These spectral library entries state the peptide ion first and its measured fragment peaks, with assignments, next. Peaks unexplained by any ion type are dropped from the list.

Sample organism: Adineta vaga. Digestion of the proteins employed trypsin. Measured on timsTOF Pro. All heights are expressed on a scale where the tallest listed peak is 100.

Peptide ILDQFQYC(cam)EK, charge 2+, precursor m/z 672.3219
199.183 3 a2
227.176 8 b2
244.094 9 int DQ
258.145 2 y2-H2O
276.136 4 int QF
276.157 3 y2
290.080 3 int C(cam)E
342.204 14 b3
357.178 9 int LDQ
391.163 9 int DQF
404.195 3 int QFQ
418.177 4 y3-H2O
419.160 3 y3-NH3
436.188 34 y3
439.198 5 int FQY
442.267 3 a4
452.161 3 int QYC(cam)
453.146 4 int YC(cam)E
453.238 2 b4-NH3
470.262 12 b4
492.719 5 y7-H2O++
501.723 4 y7++
504.248 7 int LDQF
519.221 9 int DQFQ
550.227 2 y8-H2O++
550.724 3 y8-NH3++
559.236 3 y8++
559.737 3 y8++ M+1
567.257 2 int QFQY
581.205 4 int QYC(cam)E
581.240 2 y4-H2O
589.338 6 a5
599.251 68 y4
607.265 2 y9-NH3++
615.779 8 y9++
617.329 7 b5
663.314 3 precursor-H2O++
663.814 4 precursor-NH3++
709.297 10 y5-H2O
710.282 18 y5-NH3
727.309 55 y5
745.391 5 b6
857.347 5 y6-NH3
874.377 74 y6
984.424 6 y7-H2O
985.409 21 y7-NH3
1002.436 28 y7
1099.456 4 y8-H2O
1100.434 14 y8-NH3
1117.463 100 y8
1212.535 2 y9-H2O
1213.526 2 y9-NH3
1230.544 20 y9
Assignment confidence: 0.99

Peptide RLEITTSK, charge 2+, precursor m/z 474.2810
234.147 27 y2
253.171 7 b2-NH3
298.179 11 b5-H2O++
317.182 6 y3-H2O
335.195 15 y3
348.708 8 b6-H2O++
371.242 19 a3
381.224 6 b3-H2O
382.210 14 b3-NH3
399.236 85 b3
436.244 7 y4
465.277 19 precursor-H2O++
465.775 34 precursor-NH3++
484.327 34 a4
495.289 7 b4-NH3
512.320 89 b4
549.324 12 y5
585.373 50 a5
595.357 75 b5-H2O
613.367 88 b5
678.373 9 y6
686.421 90 a6
696.405 45 b6-H2O
697.399 22 b6-NH3
714.414 100 b6
773.451 79 y7-H2O
783.431 22 b7-H2O
791.463 9 y7
801.445 93 b7
Assignment confidence: 0.99